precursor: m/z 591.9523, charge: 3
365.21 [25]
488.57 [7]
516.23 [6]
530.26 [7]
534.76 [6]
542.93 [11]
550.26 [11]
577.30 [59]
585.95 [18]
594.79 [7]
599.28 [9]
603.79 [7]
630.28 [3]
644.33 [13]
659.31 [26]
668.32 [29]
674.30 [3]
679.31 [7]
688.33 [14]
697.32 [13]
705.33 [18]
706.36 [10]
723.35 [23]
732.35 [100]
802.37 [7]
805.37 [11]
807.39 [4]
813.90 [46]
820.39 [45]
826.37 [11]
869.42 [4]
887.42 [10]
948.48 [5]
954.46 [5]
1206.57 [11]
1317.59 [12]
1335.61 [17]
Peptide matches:
1. FYKEEEKNEPDFAK, confident, 99%
PTMs: none; Calculated monoisotopic mass: 1772.8257 Da; Share of listed intensity explained: 91%; Bonds covered: 10 of 13; Measured neutral mass: 1772.835 Da; Residues whose order the peaks leave open: P10-D11, F12-K14
Peaks accounted for: y3 = 365.21; y12^3 = 488.57; internal-KEEE = 516.23; y9-H2O^2 = 530.26; b8^2 = 534.76; y13^3 = 542.93; b4-H2O = 550.26; y5 = 577.30; prec-H2O^3 = 585.95; y10-H2O^2 = 594.79; b9^2 = 599.28; y10^2 = 603.79; y11-H2O^2 = 659.31; y11^2 = 668.32; b5-H2O = 679.31; y6-H2O = 688.33; b5 = 697.32; y12-H2O^2 = 723.35; y12^2 = 732.35; y7-H2O = 802.37; b13-H2O^2 = 805.37; y13^2 = 813.90; y7 = 820.39; b6 = 826.37; prec^2 = 887.42; y8 = 948.48; b7 = 954.46; y10 = 1206.57; y11-H2O = 1317.59; y11 = 1335.61

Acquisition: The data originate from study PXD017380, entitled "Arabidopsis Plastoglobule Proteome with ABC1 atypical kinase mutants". Material from Arabidopsis thaliana was analysed. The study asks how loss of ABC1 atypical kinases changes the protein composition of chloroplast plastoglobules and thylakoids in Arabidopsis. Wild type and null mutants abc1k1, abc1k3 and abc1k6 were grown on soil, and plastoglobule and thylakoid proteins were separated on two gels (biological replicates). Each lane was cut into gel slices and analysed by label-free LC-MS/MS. Experimental condition: strain: Col-0; time: 2.5 weeks growth; medium: soil, 16 hour photoperiod. Enzyme used for proteolysis: trypsin. Which instrument? Q Exactive.